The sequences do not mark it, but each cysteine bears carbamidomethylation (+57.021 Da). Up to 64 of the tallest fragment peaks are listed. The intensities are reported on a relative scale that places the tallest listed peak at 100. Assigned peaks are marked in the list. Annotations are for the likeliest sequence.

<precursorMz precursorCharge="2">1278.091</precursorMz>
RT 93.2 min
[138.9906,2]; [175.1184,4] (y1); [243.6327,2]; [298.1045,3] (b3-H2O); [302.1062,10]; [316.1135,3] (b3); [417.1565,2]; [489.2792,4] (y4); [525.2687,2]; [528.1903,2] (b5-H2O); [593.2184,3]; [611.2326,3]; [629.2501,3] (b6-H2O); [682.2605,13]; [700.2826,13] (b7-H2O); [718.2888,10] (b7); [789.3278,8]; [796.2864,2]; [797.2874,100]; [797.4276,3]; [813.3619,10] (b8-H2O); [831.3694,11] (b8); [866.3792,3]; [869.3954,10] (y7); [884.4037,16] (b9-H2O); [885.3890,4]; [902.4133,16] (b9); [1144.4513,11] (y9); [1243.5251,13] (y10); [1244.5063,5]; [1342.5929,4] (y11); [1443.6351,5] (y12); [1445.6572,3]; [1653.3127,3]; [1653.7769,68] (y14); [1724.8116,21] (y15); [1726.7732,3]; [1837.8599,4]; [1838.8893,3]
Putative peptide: EGEETTALAPLTVVCDGCYSNLR (99%)
Mods: only the fixed ones
Calculated mass: 2554.1680 Da
Share of listed intensity explained: 56%

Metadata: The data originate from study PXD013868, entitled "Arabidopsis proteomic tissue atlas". Sample: Arabidopsis thaliana. Experimental condition: strain: Columbia-0; genotype: wild type. The proteins were cleaved with trypsin. MS/MS on Q Exactive HF, fragmentation by HCD.